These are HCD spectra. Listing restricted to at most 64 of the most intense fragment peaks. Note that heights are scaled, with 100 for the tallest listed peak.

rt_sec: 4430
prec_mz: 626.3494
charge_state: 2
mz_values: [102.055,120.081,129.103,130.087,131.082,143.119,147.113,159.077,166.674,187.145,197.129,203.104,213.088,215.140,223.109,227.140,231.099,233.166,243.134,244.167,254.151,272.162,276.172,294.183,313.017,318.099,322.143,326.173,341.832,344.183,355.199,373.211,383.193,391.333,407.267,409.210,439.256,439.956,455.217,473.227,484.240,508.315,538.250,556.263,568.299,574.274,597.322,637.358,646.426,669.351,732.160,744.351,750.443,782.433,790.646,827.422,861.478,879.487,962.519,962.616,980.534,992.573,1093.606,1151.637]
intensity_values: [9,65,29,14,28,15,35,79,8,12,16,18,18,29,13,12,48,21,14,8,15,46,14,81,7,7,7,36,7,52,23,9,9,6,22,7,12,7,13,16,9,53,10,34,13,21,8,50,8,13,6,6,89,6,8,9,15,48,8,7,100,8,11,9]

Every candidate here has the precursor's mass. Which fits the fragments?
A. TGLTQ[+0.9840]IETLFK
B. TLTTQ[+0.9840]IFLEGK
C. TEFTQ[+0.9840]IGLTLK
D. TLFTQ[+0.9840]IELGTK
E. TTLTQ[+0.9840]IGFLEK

The answer is A. Matched b and y ions by option: 11 for A, 2 for B, 2 for C, 2 for D and 2 for E.

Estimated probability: 99%
Explained peaks:
- 102.06: imm E
- 120.08: imm F
- 129.10: y1-18
- 130.09: y1-17
- 131.08: a2
- 147.11: y1
- 159.08: b2
- 187.15: int. LT-28
- 197.13: int. LT-18
- 203.10: int. TQ[+0.9840]-28
- 213.09: int. TQ[+0.9840]-18
- 215.14: int. LT
- 231.10: int. TQ[+0.9840]
- 243.13: int. Q[+0.9840]I
- 244.17: a3
- 254.15: b3-18
- 272.16: b3
- 276.17: y2-18
- 294.18: y2
- 326.17: int. LTQ[+0.9840]-18
- 344.18: int. LTQ[+0.9840]
- 355.20: b4-18
- 373.21: b4
- 407.27: y3
- 473.23: int. TQ[+0.9840]IE
- 484.24: b5-18
- 508.32: y4
- 597.32: b6-18
- 637.36: y5
- 750.44: y6
- 827.42: b8-18
- 861.48: y7-18
- 879.49: y7
- 962.52: y8-18
- 980.53: y8